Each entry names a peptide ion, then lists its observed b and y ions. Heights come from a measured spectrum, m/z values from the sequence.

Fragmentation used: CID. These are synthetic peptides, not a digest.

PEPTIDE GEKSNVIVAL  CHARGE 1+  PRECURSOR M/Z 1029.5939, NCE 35
302.207	1	y3
315.166	1	b3
402.198	1	b4
415.292	1	y4
514.360	1	y5
516.241	3	b5
615.310	26	b6
628.403	1	y6
715.435	1	y7
728.394	57	b7
827.462	100	b8
843.530	6	y8
898.499	100	b9
972.572	1	y9

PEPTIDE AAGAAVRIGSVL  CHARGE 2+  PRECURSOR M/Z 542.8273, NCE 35
200.103	12	b3
231.170	19	y2
271.140	34	b4
299.177	2	b7(2+)
318.202	28	y3
342.177	43	b5
355.719	1	b8(2+)
372.242	1	y7(2+)
375.224	18	y4
384.230	3	b9(2+)
407.761	3	y8(2+)
427.746	29	b10(2+)
441.246	55	b6
443.279	4	y9(2+)
471.790	54	y10(2+)
477.280	100	b11(2+)
488.308	54	y5
507.309	7	y11(2+)
597.347	57	b7
644.409	84	y6
710.431	47	b8
743.477	85	y7
767.452	77	b9
814.515	78	y8
854.484	39	b10
885.552	5	y9
942.573	19	y10
953.553	15	b11
1013.610	1	y11

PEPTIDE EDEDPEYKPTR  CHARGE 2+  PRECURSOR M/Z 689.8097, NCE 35
245.077	6	b2
276.167	1	y2
332.692	1	y5(2+)
373.219	26	y3
374.119	4	b3
397.214	1	y6(2+)
445.740	100	y7(2+)
489.146	10	b4
501.314	17	y4
503.254	12	y8(2+)
503.704	2	b8(2+)
552.230	1	b9(2+)
567.775	41	y9(2+)
586.199	1	b5
602.754	1	b10(2+)
625.288	17	y10(2+)
664.378	35	y5
715.242	9	b6
793.420	5	y6
878.305	13	b7
890.473	82	y7
1005.500	6	y8
1006.400	5	b8
1103.453	1	b9
1134.543	2	y9
1204.500	1	b10
1249.570	1	y10

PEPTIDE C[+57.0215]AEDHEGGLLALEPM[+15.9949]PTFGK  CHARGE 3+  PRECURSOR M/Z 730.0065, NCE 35
232.075	1	b2
275.155	1	y5(2+)
307.105	1	b5(2+)
348.673	1	y6(2+)
351.203	3	y3
361.118	1	b3
397.199	16	y7(2+)
400.137	1	b7(2+)
452.250	2	y4
461.721	3	y8(2+)
485.190	5	b9(2+)
541.732	19	b10(2+)
549.303	10	y5
553.781	30	y10(2+)
577.251	30	b11(2+)
610.323	2	y11(2+)
613.203	3	b5
633.793	28	b12(2+)
695.376	6	y13(2+)
696.339	6	y6
698.314	100	b13(2+)
723.887	11	y14(2+)
746.840	2	b14(2+)
788.408	1	y15(2+)
793.391	65	y7
799.268	1	b7
820.358	16	b15(2+)
856.289	3	b8
914.451	1	y17(2+)
919.408	4	b17(2+)
922.434	20	y8
969.373	4	b9
978.972	6	y18(2+)
992.943	19	b18(2+)
1014.491	1	y19(2+)
1021.453	8	b19(2+)
1035.518	12	y9
1082.457	14	b10
1106.555	10	y10
1153.494	5	b11
1219.639	1	y11
1266.578	2	b12
1395.621	5	b13
1492.674	1	b14
1639.709	1	b15

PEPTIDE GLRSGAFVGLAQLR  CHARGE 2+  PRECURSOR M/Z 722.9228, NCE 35
288.203	7	y2
327.214	25	b3
345.190	5	b7(2+)
394.724	1	b8(2+)
414.246	7	b4
416.262	11	y3
423.235	3	b9(2+)
452.274	4	y8(2+)
471.267	9	b5
479.777	5	b10(2+)
487.299	19	y4
515.296	4	b11(2+)
516.303	1	y10(2+)
542.305	9	b6
579.325	6	b12(2+)
600.383	13	y5
635.867	4	b13(2+)
637.870	23	y12(2+)
657.404	84	y6
689.373	18	b7
694.412	20	y13(2+)
756.473	48	y7
788.441	33	b8
845.463	27	b9
903.541	58	y8
958.547	36	b10
974.578	19	y9
1029.584	41	b11
1031.600	54	y10
1118.632	100	y11
1157.643	29	b12
1270.727	41	b13
1387.817	1	y13

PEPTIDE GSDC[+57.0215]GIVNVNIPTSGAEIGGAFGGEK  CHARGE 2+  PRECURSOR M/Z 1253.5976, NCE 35
390.198	2	y4
420.118	1	b4
477.140	1	b5
537.267	3	y5
590.224	2	b6
590.286	2	y13(2+)
608.304	2	y6
665.325	2	y7
689.292	5	b7
689.336	5	y15(2+)
722.347	11	y8
803.335	2	b8
835.431	6	y9
852.434	1	y18(2+)
902.404	6	b9
909.455	1	y19(2+)
964.473	5	y10
1015.531	2	y21(2+)
1016.447	3	b10
1035.510	2	y11
1092.532	6	y12
1124.057	2	y23(2+)
1129.531	30	b11
1179.564	5	y13
1181.571	2	y24(2+)
1226.583	1	b12
1280.612	2	y14
1327.631	1	b13
1377.664	100	y15
1414.663	1	b14
1471.685	3	b15
1490.749	9	y16
1542.722	1	b16
1604.792	17	y17
1671.764	2	b17
1703.860	4	y18
1784.848	2	b18
1817.903	8	y19
1841.870	1	b19
1898.891	1	b20
1916.971	3	y20
1969.928	1	b21

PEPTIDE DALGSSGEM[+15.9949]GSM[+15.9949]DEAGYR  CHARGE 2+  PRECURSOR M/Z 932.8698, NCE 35
300.155	2	b3
338.182	6	y2
357.177	5	b4
395.204	33	y3
444.209	5	b5
466.241	29	y4
501.203	1	y9(2+)
531.241	4	b6
574.721	3	y10(2+)
588.262	2	b7
595.283	18	y5
639.242	1	y11(2+)
667.753	6	y12(2+)
710.310	24	y6
711.269	18	y13(2+)
717.305	8	b8
754.785	26	y14(2+)
783.296	95	y15(2+)
839.838	100	y16(2+)
857.346	19	y7
864.340	14	b9
875.356	9	y17(2+)
921.362	3	b10
944.378	14	y8
1001.399	63	y9
1008.394	4	b11
1148.435	46	y10
1155.429	4	b12
1270.456	13	b13
1277.477	13	y11
1334.499	47	y12
1399.499	13	b14
1421.531	33	y13
1470.536	17	b15
1508.563	9	y14
1527.557	4	b16
1565.584	13	y15
1678.668	1	y16
1690.621	9	b17

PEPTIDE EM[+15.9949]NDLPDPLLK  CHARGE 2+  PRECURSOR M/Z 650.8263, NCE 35
260.197	2	y2
277.085	1	b2
373.281	3	y3
391.128	1	b3
398.252	1	y7(2+)
470.334	19	y4
506.155	1	b4
512.787	1	y9(2+)
585.361	4	y5
586.305	1	y10(2+)
619.239	10	b5
682.413	100	y6
716.292	1	b6
795.497	14	y7
831.319	4	b7
910.524	3	y8
928.372	1	b8
1024.567	7	y9
1041.456	1	b9
1154.540	2	b10
1171.603	1	y10

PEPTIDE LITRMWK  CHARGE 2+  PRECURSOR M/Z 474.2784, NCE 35
147.113	5	y1
227.175	10	b2
242.666	1	b4(2+)
328.223	2	b3
333.192	5	y2
361.194	10	y5(2+)
401.226	4	b6(2+)
417.736	27	y6(2+)
484.324	5	b4
615.365	10	b5
620.334	5	y4
721.381	100	y5
801.444	44	b6
834.465	8	y6